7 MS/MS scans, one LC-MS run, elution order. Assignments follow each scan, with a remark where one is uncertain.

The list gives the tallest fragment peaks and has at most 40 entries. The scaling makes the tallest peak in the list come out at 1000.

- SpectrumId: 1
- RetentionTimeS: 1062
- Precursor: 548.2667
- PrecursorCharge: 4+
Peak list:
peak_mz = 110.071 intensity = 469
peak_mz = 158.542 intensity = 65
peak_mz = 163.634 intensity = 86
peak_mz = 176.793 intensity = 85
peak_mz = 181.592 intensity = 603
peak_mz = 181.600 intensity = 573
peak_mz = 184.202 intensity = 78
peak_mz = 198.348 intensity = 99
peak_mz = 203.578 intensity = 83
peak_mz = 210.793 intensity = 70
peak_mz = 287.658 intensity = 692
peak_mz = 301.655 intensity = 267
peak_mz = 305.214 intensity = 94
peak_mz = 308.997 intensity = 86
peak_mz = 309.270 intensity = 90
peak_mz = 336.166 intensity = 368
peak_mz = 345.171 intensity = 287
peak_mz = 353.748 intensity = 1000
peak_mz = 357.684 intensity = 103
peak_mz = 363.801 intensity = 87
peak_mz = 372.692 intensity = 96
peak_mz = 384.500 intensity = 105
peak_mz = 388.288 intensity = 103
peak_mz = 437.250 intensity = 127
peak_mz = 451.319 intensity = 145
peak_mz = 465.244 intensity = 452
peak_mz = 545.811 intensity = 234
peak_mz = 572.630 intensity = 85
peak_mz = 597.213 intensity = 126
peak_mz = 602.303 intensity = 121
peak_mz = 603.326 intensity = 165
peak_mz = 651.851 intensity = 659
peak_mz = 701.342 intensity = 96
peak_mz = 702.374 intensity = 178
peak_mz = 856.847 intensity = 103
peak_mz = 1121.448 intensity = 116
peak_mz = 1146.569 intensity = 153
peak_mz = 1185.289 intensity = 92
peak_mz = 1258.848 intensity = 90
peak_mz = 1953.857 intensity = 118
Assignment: [+304.2071]-C[+57.0215]HSTPDS[+79.9663]AEDVRK[+304.2071] (confidence 0.99)
Fragment annotation: 110.071 is imm H; 301.655 is b2^2+; 305.214 is intact tag; 336.166 is b3-H2O^2+; 345.171 is b3^2+; 353.748 is y3^2+; 437.250 is a1; 451.319 is y1; 465.244 is b1; 545.811 is y7-H3PO4^2+; 602.303 is b2; 603.326 is y8-H3PO4^2+; 651.851 is y9-H3PO4^2+; 702.374 is y10-H3PO4^2+

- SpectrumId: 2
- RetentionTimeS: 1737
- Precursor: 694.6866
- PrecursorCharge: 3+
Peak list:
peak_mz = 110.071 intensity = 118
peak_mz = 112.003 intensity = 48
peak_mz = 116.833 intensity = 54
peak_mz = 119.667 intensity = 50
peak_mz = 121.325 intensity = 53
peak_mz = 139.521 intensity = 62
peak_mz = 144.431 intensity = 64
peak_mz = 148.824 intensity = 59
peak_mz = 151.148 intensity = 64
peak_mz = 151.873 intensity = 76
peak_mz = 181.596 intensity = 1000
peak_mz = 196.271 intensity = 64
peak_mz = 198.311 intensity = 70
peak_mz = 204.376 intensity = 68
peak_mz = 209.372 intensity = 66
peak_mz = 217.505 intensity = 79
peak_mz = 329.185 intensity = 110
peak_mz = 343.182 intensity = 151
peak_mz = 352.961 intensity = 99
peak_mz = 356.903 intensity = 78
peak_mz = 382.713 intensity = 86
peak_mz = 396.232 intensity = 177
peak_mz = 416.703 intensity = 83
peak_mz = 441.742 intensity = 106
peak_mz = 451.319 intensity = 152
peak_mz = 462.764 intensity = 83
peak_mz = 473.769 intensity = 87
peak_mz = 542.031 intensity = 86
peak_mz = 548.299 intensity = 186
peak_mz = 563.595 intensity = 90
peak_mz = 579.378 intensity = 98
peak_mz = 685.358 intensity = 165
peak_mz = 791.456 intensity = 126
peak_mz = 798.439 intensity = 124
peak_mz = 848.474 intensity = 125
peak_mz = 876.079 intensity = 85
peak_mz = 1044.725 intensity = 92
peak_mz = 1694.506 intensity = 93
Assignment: [+304.2071]-ENHLTAS[+79.9663]PGPDQK[+304.2071] (confidence 0.85); or [+304.2071]-ENHLT[+79.9663]ASPGPDQK[+304.2071] (confidence 0.15)
Same sequence; the site is what is uncertain.
Fragment annotation (first sequence): 110.071 is imm H; 343.182 is b3^2+; 396.232 is y4^2+; 451.319 is y1; 548.299 is b2; 579.378 is y2; 685.358 is b3; 791.456 is y4; 798.439 is b4; 848.474 is y5

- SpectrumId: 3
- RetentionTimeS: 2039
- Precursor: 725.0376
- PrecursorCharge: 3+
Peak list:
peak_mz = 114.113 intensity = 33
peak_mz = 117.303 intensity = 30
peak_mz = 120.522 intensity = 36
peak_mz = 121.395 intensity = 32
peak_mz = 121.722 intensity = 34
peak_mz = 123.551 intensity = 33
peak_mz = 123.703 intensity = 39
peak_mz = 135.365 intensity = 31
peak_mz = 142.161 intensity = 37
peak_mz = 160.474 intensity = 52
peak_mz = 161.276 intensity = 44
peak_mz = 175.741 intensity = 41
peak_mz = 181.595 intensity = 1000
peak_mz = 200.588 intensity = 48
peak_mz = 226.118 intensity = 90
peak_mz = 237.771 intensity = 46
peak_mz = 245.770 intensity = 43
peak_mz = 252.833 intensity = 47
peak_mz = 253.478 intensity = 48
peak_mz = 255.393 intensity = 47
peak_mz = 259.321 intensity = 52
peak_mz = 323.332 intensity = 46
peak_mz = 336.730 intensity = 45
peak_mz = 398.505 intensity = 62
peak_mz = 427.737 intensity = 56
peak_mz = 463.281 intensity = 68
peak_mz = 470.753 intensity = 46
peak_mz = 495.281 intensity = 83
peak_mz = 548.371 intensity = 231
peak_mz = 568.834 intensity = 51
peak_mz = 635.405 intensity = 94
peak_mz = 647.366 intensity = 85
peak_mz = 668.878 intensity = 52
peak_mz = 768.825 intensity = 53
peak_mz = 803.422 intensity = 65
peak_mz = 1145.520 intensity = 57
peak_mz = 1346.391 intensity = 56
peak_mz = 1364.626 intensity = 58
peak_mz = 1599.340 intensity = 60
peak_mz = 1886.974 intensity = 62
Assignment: [+304.2071]-GTPSSS[+79.9663]PVSPQESPK[+304.2071] (confidence 0.50); or [+304.2071]-GTPSSSPVS[+79.9663]PQESPK[+304.2071] (confidence 0.20); or [+304.2071]-GTPSS[+79.9663]SPVSPQESPK[+304.2071] (confidence 0.15)
Same sequence; the site is what is uncertain.
Fragment annotation (first sequence): 463.281 is b2; 495.281 is y6^2+; 548.371 is y2; 635.405 is y3; 647.366 is b4; 803.422 is b6-H3PO4

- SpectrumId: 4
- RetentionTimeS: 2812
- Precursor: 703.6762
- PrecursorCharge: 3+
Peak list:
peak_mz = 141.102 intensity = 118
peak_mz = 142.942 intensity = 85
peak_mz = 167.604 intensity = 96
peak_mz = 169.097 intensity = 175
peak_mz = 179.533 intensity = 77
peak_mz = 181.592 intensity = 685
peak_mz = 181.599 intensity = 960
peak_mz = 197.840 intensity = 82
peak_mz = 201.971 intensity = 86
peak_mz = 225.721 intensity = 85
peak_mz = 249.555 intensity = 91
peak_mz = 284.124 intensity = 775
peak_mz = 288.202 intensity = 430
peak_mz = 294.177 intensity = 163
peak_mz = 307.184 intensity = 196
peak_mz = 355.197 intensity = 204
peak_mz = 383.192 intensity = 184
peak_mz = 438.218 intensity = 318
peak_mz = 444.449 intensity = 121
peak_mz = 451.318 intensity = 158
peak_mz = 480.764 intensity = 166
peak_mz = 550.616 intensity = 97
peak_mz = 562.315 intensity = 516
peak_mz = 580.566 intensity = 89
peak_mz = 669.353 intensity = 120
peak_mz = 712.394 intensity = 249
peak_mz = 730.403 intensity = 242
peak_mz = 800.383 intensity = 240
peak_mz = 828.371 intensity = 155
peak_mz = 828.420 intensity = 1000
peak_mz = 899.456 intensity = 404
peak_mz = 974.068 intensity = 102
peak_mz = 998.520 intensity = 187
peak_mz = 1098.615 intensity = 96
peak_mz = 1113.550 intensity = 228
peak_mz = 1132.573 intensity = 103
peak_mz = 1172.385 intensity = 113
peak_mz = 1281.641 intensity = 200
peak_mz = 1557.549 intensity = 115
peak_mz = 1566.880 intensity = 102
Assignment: [+304.2071]-STS[+79.9663]PAPADVAPAQEDLR (confidence 0.70); or [+304.2071]-ST[+79.9663]SPAPADVAPAQEDLR (confidence 0.10); or [+304.2071]-S[+79.9663]TSPAPADVAPAQEDLR (confidence 0.10)
Same sequence; the site is what is uncertain.
Fragment annotation (first sequence): 284.124 is internal PAD; 288.202 is y2; 383.192 is internal PADV; 562.315 is b3-H3PO4; 730.403 is b5-H3PO4; 828.420 is y7; 899.456 is y8; 998.520 is y9; 1113.550 is y10; 1281.641 is y12

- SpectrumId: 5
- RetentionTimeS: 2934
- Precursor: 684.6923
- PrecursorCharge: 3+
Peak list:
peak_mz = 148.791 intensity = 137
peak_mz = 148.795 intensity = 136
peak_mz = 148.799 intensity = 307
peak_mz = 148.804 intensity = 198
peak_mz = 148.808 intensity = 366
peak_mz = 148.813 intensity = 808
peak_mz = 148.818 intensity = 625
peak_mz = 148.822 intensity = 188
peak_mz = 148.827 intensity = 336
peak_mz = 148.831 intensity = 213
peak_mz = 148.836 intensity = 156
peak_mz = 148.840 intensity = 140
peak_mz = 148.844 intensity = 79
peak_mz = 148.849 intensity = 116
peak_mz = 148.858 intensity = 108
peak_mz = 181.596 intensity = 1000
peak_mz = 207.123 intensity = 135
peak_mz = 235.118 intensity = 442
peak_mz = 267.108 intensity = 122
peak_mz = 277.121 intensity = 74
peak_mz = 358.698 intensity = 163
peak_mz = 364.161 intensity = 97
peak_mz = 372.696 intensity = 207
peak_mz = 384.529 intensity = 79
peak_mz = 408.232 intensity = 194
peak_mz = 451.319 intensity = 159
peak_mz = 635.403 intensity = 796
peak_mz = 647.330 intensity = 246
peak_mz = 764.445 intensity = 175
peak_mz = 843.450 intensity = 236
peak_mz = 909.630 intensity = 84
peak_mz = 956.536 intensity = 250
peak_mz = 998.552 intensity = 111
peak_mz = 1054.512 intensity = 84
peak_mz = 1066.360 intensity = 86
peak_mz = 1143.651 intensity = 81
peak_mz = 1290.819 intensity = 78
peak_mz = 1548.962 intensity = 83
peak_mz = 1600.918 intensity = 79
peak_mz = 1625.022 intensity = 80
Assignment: [+304.2071]-SEGS[+79.9663]PVLPHEPSK[+304.2071] (confidence 0.90); or [+304.2071]-S[+79.9663]EGSPVLPHEPSK[+304.2071] (confidence 0.05)
Same sequence; the site is what is uncertain.
Fragment annotation (first sequence): 364.161 is internal PHE; 451.319 is y1; 635.403 is y3; 647.330 is b4-H3PO4; 764.445 is y4; 843.450 is b6-H3PO4; 956.536 is b7-H3PO4; 998.552 is y6; 1054.512 is b7

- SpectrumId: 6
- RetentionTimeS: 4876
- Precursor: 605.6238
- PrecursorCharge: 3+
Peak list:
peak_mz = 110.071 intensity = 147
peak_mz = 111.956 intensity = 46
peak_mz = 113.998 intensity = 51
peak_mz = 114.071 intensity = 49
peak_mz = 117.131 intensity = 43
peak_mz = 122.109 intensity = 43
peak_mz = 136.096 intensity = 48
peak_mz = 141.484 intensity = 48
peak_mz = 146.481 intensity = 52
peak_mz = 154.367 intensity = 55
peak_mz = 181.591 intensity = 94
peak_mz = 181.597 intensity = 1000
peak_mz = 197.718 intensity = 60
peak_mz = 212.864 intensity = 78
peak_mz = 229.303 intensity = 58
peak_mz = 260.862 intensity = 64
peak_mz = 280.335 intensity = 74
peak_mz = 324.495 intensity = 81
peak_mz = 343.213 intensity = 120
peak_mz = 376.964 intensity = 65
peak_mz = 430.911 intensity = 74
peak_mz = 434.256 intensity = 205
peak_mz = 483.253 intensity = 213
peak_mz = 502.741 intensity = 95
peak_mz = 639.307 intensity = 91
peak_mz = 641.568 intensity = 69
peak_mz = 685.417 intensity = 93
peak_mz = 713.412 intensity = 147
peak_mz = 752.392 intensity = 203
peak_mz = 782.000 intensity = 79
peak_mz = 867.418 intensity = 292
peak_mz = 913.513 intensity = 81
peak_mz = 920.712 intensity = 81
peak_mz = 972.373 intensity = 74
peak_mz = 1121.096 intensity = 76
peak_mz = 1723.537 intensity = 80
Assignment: [+304.2071]-EPS[+79.9663]LHDLTEFSR (confidence 0.90)
Fragment annotation: 110.071 is imm H; 434.256 is b1; 483.253 is b6-H3PO4^2+; 502.741 is y8^2+; 639.307 is y5; 713.412 is b4-H3PO4; 752.392 is y6; 867.418 is y7

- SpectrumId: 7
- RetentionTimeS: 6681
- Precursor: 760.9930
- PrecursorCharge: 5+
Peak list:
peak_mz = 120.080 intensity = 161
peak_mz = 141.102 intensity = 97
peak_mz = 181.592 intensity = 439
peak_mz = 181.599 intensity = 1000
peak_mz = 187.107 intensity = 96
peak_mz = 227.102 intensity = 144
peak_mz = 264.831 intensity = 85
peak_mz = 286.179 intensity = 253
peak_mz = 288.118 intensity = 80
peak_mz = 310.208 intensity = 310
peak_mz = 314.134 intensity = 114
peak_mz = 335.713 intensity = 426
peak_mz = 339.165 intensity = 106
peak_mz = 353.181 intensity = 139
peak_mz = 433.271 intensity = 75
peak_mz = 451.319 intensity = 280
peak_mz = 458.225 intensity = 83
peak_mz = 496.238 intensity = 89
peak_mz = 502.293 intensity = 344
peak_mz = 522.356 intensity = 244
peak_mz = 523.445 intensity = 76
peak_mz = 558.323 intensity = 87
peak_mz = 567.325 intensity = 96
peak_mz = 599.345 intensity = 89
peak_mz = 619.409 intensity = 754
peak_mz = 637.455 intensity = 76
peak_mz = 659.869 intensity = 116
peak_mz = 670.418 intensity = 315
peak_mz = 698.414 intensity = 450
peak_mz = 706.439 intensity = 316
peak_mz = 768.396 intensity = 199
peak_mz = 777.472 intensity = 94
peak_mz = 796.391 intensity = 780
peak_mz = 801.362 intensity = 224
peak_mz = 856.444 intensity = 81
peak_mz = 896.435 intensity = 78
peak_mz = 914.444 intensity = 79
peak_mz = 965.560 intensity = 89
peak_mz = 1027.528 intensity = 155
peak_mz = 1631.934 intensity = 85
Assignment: [+304.2071]-GAS[+79.9663]PVPESSLTADLLSVDAFAAPSPASTASPAK[+304.2071] (confidence 0.90)
Fragment annotation: 120.080 is imm F; 187.107 is internal SV; 227.102 is internal PE; 288.118 is internal TAD; 310.208 is y3^2+; 314.134 is internal PES; 353.181 is internal APSP; 433.271 is b2; 451.319 is y1; 502.293 is b3-H3PO4; 522.356 is y2; 558.323 is y9-H2O^2+; 567.325 is y9^2+; 599.345 is b4-H3PO4; 619.409 is y3; 698.414 is b5-H3PO4; 706.439 is y4; 768.396 is a5; 777.472 is y5; 796.391 is b5; 965.560 is y7

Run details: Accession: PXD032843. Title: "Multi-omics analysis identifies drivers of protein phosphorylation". Sample: Mus musculus. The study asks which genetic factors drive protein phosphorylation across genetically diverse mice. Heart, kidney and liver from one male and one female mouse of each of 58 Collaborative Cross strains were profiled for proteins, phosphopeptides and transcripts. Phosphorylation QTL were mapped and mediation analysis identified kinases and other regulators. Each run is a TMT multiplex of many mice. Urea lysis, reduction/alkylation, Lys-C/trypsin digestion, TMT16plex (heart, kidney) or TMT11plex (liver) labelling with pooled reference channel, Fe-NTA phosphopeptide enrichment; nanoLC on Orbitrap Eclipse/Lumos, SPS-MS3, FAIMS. Recorded for this sample: strain: Collaborative Cross strains (mixed in multiplex); material: heart; treatment: fasted 6 hours; extract: Fe-NTA phosphopeptide enrichment; multiplexed samples: male and female mice of 58 Collaborative Cross strains plus pooled reference. Proteolytic enzyme: trypsin. The fragmentation method was HCD.